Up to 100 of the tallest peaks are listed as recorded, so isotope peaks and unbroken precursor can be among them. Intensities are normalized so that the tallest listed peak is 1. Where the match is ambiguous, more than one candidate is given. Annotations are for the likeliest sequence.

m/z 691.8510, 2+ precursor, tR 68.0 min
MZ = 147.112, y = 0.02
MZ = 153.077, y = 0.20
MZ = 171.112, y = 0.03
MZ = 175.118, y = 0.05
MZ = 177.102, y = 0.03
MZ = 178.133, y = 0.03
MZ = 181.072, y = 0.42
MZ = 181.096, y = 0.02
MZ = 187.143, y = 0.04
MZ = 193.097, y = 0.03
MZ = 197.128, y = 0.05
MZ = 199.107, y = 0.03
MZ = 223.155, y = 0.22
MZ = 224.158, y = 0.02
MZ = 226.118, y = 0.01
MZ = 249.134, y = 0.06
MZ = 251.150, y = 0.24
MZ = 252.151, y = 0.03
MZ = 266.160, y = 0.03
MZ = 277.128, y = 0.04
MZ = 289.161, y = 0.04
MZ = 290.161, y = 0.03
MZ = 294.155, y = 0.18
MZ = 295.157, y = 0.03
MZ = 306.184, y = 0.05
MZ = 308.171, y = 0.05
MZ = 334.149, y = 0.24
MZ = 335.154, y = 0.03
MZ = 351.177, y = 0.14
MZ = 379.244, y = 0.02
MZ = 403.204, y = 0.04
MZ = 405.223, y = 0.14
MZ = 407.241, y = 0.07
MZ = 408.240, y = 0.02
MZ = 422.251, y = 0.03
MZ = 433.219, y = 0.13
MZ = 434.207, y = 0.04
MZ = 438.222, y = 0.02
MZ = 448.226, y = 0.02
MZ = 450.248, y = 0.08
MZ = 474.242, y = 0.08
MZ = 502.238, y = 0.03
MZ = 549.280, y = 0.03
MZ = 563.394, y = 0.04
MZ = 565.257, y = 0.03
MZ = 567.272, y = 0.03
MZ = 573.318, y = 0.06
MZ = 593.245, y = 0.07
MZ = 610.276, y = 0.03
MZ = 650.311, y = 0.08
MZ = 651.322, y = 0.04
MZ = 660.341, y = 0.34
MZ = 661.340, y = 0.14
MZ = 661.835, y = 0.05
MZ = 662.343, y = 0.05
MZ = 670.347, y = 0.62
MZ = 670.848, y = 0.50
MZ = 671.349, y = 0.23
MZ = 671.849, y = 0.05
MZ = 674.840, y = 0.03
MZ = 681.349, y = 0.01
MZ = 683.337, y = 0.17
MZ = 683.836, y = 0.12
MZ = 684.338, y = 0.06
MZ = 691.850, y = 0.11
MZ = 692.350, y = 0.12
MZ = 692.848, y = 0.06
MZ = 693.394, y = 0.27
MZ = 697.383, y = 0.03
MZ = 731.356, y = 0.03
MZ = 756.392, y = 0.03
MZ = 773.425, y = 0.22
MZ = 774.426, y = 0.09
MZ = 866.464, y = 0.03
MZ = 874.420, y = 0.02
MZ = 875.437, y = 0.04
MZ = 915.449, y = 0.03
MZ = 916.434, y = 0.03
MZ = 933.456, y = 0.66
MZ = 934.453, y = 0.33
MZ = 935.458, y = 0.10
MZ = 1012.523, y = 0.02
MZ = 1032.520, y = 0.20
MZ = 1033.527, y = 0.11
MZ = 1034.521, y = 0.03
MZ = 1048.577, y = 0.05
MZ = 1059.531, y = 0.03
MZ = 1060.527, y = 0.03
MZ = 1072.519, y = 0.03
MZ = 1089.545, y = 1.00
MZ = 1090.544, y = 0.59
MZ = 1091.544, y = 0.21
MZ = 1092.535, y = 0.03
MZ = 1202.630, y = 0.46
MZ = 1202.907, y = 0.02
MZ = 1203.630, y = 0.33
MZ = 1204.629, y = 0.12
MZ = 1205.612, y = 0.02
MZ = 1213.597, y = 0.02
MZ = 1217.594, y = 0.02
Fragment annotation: 175.118 (y1 +R) | 289.161 (y2 +N) | 403.204 (y3 +N) | 474.242 (y4 +A) | 660.341 (y6 +SV) | 773.425 (y7 +I) | 933.456 (y8 +C[Carbamidomethyl]) | 1032.520 (y9 +V) | 1089.545 (y10 +G) | 1202.630 (y11 +L) | 181.072 (b1 +[Carbamyl]-H) | 294.155 (b2 +L) | 351.177 (b3 +G) | 450.248 (b4 +V) | 610.276 (b5 +C[Carbamidomethyl]) | 756.392 (y7-NH3) | 915.449 (y8-H2O) | 916.434 (y8-NH3) | 1072.519 (y10-NH3) | 153.077 (a1) | 266.160 (a2) | 422.251 (a4) | 683.337 (precursor-NH3^2+) | 691.850 (precursor^2+) | 171.112 (int LG) | 295.157 (b2 iso1) | 661.340 (y6 iso1) | 662.343 (y6 iso2) | 683.836 (precursor-NH3^2+ iso1) | 684.338 (precursor-NH3^2+ iso2) | 692.350 (precursor^2+ iso1) | 692.848 (precursor^2+ iso2) | 774.426 (y7 iso1) | 934.453 (y8 iso1) | 935.458 (y8 iso2) | 1033.527 (y9 iso1) | 1090.544 (y10 iso1) | 1091.544 (y10 iso2) | 1203.630 (y11 iso1) | 1204.629 (y11 iso2)
Candidate peptides: {"[Carbamyl]-HLGVC[Carbamidomethyl]ISVANNR": "tentative", "[Carbamyl]-HIGVC[Carbamidomethyl]ISVANNR": "tentative"}

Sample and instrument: Sample source (organism): Homo sapiens. Sample conditions: strain: NB4; material: cells; medium: RPMI-1640; method: label-free nanoLC-MS/MS, Q Exactive, Top10 HCD. The digesting enzyme was trypsin. Tandem mass spectra were obtained by HCD.